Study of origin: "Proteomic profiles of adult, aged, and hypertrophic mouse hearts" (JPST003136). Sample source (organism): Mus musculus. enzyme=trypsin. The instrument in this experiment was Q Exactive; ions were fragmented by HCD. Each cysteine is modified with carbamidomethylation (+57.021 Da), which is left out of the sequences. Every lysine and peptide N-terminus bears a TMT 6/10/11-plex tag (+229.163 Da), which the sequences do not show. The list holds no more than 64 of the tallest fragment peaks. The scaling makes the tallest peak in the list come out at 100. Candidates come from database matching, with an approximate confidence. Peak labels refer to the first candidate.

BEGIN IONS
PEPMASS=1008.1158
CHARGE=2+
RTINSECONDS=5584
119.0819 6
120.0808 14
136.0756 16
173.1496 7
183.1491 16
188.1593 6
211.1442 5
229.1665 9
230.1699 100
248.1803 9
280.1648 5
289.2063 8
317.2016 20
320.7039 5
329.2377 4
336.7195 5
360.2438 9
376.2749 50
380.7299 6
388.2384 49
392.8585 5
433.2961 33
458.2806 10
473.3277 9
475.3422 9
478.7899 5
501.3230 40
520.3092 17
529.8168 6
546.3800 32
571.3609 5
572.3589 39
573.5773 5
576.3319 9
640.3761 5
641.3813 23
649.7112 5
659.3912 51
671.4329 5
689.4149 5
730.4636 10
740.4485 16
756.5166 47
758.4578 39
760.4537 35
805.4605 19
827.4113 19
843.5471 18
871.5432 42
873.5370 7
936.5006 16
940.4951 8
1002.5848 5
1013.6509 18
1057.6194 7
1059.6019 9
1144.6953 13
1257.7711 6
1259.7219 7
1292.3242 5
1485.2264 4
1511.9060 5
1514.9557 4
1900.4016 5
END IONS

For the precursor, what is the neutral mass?
The value is 2014.217 Da, the product of (m/z − 1.00728) and 2.

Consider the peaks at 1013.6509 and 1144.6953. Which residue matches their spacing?
Taking the difference yields 131.0444, in agreement with methionine (M), residue mass 131.0405.

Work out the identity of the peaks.
376.2749 is y1 +K, 433.2961 is y2 +G, 546.3800 is y3 +L, 756.5166 is y5 +PI, 843.5471 is y6 +S, 1013.6509 is y8 +GL, 1144.6953 is y9 +M, 1257.7711 is y10 +I, 317.2016 is b1 +S, 388.2384 is b2 +A, 501.3230 is b3 +L, 572.3589 is b4 +A, 659.3912 is b5 +S, 758.4578 is b6 +V, 871.5432 is b7 +I, 1002.5848 is b8 +M, 1059.6019 is b9 +G, 1259.7219 is b11 +LS, 641.3813 is b5-H2O, 740.4485 is b6-H2O, 289.2063 is a1, 360.2438 is a2, 473.3277 is a3, 730.4636 is a6, 183.1491 is int PI-CO, 211.1442 is int PI, 230.1699 is tag ion

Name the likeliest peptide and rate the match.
{"SALASVIMGLSPILGK": "90%"}